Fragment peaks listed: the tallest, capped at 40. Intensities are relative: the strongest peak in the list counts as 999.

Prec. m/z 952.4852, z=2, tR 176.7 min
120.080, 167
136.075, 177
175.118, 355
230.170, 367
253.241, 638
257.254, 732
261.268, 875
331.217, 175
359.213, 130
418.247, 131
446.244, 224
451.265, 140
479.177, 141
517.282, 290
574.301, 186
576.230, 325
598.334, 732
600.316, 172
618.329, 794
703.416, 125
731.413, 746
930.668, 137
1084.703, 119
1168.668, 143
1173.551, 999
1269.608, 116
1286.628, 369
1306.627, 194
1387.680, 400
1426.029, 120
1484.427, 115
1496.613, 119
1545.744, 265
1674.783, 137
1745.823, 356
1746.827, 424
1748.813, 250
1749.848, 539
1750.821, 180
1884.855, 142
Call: (+229.16)-ESATLPFSEDFYLR
Certainty: very high
Elemental formula: C85[13C]4H131N18[15N]O27
Theoretical neutral mass: 1902.9566 Da
Mass error: -0.4 ppm
Explained intensity: 59%
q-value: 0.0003
From protein: Ankyrin (MGAL_10B052103, A0A8B6H9A3)
Position in protein: 973-986
Organism: Mytilus galloprovincialis
Order not shown by the fragments: P6-D10, Y12-L13
Interpreted peaks:
120.080, 167 = imm(F)
136.075, 177 = imm(Y)
175.118, 355 = y1
230.170, 367 = whole tag
253.241, 638 = n/a
257.254, 732 = n/a
261.268, 875 = n/a
331.217, 175 = a1
359.213, 130 = b1
418.247, 131 = a2
446.244, 224 = b2
451.265, 140 = y3
479.177, 141 = FSED internal
517.282, 290 = b3
574.301, 186 = n/a
576.230, 325 = PFSED internal
598.334, 732 = y4
600.316, 172 = b4-H2O
618.329, 794 = b4
703.416, 125 = a5
731.413, 746 = b5
930.668, 137 = n/a
1084.703, 119 = n/a
1168.668, 143 = n/a
1173.551, 999 = y9
1269.608, 116 = y10-NH3
1286.628, 369 = y10
1306.627, 194 = b10
1387.680, 400 = y11
1426.029, 120 = n/a
1484.427, 115 = n/a
1496.613, 119 = n/a
1545.744, 265 = y13
1674.783, 137 = n/a
1745.823, 356 = n/a
1746.827, 424 = n/a
1748.813, 250 = n/a
1749.848, 539 = n/a
1750.821, 180 = n/a
1884.855, 142 = n/a

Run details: Origin (species): Mytilus galloprovincialis. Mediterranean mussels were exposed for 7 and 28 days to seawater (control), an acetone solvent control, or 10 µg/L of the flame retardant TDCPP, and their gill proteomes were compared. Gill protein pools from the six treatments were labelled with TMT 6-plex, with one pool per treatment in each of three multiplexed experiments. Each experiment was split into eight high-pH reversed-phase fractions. Sample conditions: run type: fraction series; material: gills; mixed conditions: control, solvent control (acetone) and TDCPP 10 µg/L at 7 and 28 days; extract: high pH reversed-phase peptide fraction; fraction: fraction 4. The enzyme used for digestion was trypsin. Mass spectrometer: LTQ Orbitrap Elite.